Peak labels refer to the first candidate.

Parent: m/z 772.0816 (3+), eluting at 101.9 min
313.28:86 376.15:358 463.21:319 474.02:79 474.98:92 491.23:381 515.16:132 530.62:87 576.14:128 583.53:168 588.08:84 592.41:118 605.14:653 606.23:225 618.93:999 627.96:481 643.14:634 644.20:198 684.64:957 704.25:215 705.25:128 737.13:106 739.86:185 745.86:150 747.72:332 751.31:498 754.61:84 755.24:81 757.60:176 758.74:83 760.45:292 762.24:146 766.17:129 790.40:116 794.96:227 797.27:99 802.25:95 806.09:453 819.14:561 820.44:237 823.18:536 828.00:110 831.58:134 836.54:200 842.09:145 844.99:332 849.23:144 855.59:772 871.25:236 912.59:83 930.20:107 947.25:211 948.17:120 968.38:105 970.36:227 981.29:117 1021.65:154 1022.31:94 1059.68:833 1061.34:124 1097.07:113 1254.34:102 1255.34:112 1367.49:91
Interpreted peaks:
b10-H2O^2+	618.93
b11^2+	684.64
b14^2+	855.59
y3	605.14
b4	643.14
y5	819.14
b10^2+	627.96
b13^2+	806.09
y2	491.23
y1	376.15
y3 13C	606.23
y4	704.25
y6	947.25
y13^2+	836.54
b4 13C	644.20
b3	515.16
parent-H2O^3+	766.17
y4 13C	705.25
y6 13C	948.17
b9^2+	592.41
b7	981.29
y6-NH3	930.20
b10	1254.34
y5-NH3	802.25
b11	1367.49
y7^2+	530.62
y3-NH3	588.08
b15^2+	912.59
Candidate: [TMT6plex]-GDIQPQLDSALQDVNDK[TMT6plex] - confident, 99%
Modified residues: a TMT 6/10/11-plex tag on the N-terminus and a TMT 6/10/11-plex tag on K17 | Share of listed intensity explained: 55% | Protein match: Protein MTSS 1 (Mtss1, Q8R1S4) | Residues: 160-176 | Taxon: Mus musculus | Order taken from the database: G1-I3, P5-L7, D8-S9

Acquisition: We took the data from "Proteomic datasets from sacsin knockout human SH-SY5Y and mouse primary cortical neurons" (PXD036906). The sample derives from Mus musculus. The peptides result from digestion with trypsin. Spectra were acquired by CID fragmentation. Fragment tolerance: 0.5 m/z.